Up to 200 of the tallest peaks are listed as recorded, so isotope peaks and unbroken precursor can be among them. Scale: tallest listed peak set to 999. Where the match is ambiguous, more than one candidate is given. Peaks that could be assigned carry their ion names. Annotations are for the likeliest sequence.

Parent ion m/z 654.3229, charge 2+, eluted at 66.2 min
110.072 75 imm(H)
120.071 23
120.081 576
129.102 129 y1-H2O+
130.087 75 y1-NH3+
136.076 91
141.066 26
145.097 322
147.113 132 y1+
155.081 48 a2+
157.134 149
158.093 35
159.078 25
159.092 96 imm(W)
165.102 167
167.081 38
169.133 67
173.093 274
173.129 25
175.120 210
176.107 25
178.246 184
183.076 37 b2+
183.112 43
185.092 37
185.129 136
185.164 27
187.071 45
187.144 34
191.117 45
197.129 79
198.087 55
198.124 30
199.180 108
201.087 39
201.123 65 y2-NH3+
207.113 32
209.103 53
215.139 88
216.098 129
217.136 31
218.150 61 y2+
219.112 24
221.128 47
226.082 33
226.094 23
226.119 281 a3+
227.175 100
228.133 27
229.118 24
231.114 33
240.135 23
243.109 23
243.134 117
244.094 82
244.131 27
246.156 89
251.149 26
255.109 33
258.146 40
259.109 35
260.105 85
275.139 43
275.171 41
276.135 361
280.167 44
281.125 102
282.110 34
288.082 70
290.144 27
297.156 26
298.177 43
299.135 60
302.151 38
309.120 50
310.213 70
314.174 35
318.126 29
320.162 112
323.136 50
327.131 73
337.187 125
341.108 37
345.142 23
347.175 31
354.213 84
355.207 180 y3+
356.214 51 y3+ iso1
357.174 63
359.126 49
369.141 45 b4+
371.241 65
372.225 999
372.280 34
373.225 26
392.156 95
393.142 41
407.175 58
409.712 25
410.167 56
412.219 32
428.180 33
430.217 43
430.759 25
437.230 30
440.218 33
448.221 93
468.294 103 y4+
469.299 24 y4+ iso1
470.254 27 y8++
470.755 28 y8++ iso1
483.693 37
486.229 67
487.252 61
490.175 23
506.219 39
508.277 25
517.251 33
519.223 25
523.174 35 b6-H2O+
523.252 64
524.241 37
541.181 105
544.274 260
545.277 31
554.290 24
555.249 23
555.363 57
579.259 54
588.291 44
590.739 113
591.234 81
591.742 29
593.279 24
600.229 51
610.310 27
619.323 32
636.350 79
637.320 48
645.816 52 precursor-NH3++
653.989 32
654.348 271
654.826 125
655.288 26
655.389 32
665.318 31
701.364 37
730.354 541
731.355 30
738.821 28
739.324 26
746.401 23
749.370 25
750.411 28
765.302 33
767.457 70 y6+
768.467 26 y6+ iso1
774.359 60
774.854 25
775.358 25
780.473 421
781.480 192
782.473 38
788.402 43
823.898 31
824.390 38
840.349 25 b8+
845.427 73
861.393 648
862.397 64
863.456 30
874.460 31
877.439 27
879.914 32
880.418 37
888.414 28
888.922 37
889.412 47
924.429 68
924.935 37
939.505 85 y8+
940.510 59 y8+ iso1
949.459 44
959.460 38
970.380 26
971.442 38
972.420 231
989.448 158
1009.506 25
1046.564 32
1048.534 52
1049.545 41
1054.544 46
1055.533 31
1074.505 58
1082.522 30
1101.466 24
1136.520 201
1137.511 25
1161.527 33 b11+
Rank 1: (-17.03)-QAADGDLWLHAK [fairly confident]
Formula: C59H86N16O18
Monoisotopic mass: 1306.6306 Da
Precursor mass error: +0.5 ppm
Matched intensity: 12%
Bond coverage: 7 of 11
Precursor neutral mass: 1306.631 Da
Further peaks fit a co-eluting peptide: TAFQMWGDPQK (2+), giving b2+ 173.093, y2+ 275.171, b3+ 320.162, y3+ 372.225, b4+ 448.221, y4+ 487.252, y5+ 544.274, b5+ 579.259, y6+ 730.354, y7+ 861.393, y8+ 989.448, y9+ 1136.520

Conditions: The sample was taken from Moorella thermoacetica ATCC 39073. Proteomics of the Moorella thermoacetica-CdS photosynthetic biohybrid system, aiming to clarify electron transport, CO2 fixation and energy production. Recorded for this sample: strain: ATCC 39073. The protease used was trypsin. Measured on Orbitrap Fusion Lumos (HCD).